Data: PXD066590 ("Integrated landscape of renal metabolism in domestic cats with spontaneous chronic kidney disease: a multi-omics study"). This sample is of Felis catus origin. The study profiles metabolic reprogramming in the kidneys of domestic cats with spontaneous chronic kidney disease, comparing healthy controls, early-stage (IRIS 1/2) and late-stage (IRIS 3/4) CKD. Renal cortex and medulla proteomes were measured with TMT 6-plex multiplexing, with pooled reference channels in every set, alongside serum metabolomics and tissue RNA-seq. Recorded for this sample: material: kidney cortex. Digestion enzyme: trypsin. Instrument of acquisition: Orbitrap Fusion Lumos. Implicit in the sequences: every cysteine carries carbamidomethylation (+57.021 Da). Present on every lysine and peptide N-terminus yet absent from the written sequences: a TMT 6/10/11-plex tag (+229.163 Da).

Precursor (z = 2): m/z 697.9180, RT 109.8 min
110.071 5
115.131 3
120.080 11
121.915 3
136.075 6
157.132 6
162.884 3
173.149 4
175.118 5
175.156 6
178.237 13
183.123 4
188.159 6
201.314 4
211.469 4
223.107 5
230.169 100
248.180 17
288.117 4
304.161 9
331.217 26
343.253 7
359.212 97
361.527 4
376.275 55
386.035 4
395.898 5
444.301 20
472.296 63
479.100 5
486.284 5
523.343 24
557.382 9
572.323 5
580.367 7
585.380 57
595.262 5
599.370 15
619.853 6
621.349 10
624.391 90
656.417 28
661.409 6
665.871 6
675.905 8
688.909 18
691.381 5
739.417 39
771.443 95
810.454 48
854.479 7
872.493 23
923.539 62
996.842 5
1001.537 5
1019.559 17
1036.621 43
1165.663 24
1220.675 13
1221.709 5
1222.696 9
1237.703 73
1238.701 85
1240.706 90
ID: EILADTFK (near certain)
Calculated monoisotopic mass: 1393.8223 Da
Mass error: -0.6 ppm
Intensity explained: 64%
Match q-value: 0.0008
Protein: Dimethylargininase (DDAH1, A0ABI7YPM5)
Position in protein: 152-159
Precursor neutral mass: 1393.821 Da
Specificity: one end was not made by the enzyme
Peak annotations: 230.169: tag ion, 359.212: b1, 771.443: b5, 624.391: y3, 472.296: b2, 923.539: y6, 585.380: b3, 376.275: y1, 810.454: y5, 1036.621: y7, 739.417: y4, 656.417: b4, 331.217: a1, 523.343: y2, 872.493: b6, 444.301: a2, 688.909: precursor-H2O 2+, 1019.559: b7, 120.080: immonium F, 557.382: a3, 854.479: b6-H2O, 288.117: internal-ADT